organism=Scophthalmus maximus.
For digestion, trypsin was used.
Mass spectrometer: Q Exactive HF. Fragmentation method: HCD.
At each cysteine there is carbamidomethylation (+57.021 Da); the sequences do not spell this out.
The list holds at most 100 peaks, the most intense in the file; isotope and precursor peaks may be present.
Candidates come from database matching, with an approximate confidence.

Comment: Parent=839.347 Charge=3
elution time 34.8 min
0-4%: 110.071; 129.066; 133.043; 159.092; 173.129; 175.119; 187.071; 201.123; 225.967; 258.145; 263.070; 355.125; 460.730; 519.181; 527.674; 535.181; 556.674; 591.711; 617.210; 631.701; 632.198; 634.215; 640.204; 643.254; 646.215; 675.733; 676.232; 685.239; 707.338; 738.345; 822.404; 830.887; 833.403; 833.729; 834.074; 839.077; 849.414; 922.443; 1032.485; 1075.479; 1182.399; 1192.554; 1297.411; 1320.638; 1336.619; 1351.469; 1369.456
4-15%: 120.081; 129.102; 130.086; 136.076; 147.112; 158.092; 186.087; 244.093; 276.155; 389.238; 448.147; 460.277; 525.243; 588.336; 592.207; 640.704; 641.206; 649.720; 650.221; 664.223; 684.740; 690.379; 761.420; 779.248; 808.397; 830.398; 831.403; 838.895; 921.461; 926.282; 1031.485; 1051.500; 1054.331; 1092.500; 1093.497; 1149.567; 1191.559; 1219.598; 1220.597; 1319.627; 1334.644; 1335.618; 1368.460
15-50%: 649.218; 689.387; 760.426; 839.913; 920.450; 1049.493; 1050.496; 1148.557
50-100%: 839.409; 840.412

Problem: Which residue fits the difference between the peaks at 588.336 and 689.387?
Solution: The gap equals 101.051 and corresponds to threonine (T), which has a residue mass of 101.048.

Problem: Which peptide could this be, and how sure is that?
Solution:
1. NADM[Oxidation]SEDM[Oxidation]QQDAVECATQALEK	almost certain

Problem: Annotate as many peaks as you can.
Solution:
- 129.102: y1-H2O
- 130.086: y1-NH3
- 133.043: imm(C(cam))
- 147.112: y1
- 158.092: a2
- 186.087: b2
- 187.071: internal AD
- 244.093: internal QD
- 258.145: y2-H2O
- 263.070: internal DM[Oxidation]
- 276.155: y2
- 389.238: y3
- 448.147: b4
- 460.277: y4
- 460.730: y8^2
- 525.243: y9^2
- 535.181: b5
- 588.336: y5
- 646.215: b6-H2O
- 664.223: b6
- 689.387: y6
- 760.426: y7
- 779.248: b7
- 920.450: y8
- 921.461: y8+i
- 926.282: b8
- 1031.485: y9-H2O
- 1032.485: y9-H2O+i
- 1049.493: y9
- 1050.496: y9+i
- 1051.500: y9+2i
- 1054.331: b9
- 1148.557: y10
- 1149.567: y10+i
- 1182.399: b10
- 1219.598: y11
- 1220.597: y11+i
- 1297.411: b11
- 1334.644: y12
- 1368.460: b12
- 1369.456: b12+i

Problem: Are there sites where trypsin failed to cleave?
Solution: No site was missed.